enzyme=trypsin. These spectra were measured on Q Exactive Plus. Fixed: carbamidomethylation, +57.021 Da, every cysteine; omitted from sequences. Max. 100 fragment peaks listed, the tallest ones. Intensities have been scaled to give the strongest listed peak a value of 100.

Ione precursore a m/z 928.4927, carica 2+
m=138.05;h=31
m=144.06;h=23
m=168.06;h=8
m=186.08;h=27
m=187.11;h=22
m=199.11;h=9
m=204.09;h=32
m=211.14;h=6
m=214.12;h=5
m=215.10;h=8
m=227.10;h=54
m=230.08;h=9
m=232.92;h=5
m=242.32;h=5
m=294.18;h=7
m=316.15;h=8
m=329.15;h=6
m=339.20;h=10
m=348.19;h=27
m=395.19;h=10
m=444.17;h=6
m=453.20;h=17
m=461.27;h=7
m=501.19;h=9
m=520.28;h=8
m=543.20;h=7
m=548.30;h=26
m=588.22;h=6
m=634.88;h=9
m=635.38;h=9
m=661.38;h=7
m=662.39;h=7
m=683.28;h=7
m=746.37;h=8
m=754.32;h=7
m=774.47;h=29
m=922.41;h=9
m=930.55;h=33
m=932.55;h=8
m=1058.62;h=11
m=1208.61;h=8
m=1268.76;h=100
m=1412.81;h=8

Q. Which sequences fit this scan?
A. DVNDGSPLQGVLLSLSGGK
Chance of being right: 0.99

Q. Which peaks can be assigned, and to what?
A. 187.11 a2, 211.14 internal PL, 214.12 internal VN, 215.10 b2, 230.08 internal ND, 329.15 b3, 339.20 internal PLQ, 348.19 y4, 444.17 b4, 461.27 y5, 501.19 b5, 548.30 y6, 588.22 b6, 634.88 y13++, 635.38 y13++ isotope, 661.38 y7, 774.47 y8, 930.55 y10, 1058.62 y11, 1268.76 y13, 1412.81 y15

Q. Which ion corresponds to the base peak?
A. Peak m/z 1268.76 -> y13: the last 13 residues (PLQGVLLSLSGGK), charge 1+.

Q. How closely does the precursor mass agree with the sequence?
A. Calc. m/z 928.4916, error +1.2 ppm.

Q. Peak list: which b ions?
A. b2, b3, b4, b5 and b6.